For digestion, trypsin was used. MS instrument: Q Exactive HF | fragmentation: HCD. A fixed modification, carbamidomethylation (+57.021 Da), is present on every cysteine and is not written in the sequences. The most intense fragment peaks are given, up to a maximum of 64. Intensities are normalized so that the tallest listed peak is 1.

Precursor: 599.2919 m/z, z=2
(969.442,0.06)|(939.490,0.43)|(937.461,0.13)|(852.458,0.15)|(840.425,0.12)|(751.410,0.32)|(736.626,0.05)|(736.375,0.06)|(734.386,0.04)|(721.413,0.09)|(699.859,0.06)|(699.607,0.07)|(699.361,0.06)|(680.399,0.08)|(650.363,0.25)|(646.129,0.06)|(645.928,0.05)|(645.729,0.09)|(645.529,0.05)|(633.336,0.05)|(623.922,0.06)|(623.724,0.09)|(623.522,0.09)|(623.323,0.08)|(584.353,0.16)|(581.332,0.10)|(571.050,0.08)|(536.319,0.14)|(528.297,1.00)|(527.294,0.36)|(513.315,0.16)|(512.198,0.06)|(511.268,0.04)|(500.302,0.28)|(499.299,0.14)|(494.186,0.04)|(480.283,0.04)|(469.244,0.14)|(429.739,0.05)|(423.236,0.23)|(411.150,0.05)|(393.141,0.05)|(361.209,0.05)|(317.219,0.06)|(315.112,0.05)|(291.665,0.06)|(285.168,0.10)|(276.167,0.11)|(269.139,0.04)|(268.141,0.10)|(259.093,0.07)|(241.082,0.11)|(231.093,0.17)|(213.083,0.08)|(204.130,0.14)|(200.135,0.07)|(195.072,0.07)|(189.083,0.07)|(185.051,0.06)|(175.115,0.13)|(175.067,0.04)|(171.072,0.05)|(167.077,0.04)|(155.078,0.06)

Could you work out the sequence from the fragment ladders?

The precursor is at m/z 599.2919, its charge is 2+, and its neutral mass is 1196.569 Da.

y series | from C-terminus | start H2O + H+ (19.018):
y2 276.167: +257.149 = a gap that could be E + K, or R + T
y3 423.236: +147.069 = F
y4 536.319: +113.083 = L/I
y5 650.363: +114.044 = N
y6 751.410: +101.047 = T
y7 852.458: +101.048 = T
y8 939.490: +87.032 = S
Delta (MH+ - last y): 258.09 = maybe E + E

That gives [258.09 Da]STTNLF[257.149 Da]; these steps do not settle the rest. I and L are not distinguished.

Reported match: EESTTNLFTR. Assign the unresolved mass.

258.09: EE, 258.085 by calculation
257.149: TR, 257.149 by calculation
Calculated mass 1196.567 Da; observed 1196.569 Da.

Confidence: 99%
Ions assigned: 939.49 [y8], 751.41 [y6], 650.36 [y5], 423.24 [y3], 852.46 [y7], 536.32 [y4], 241.08 [b2-H2O], 276.17 [y2], 259.09 [b2], 633.34 [y5-NH3], 734.39 [y6-NH3]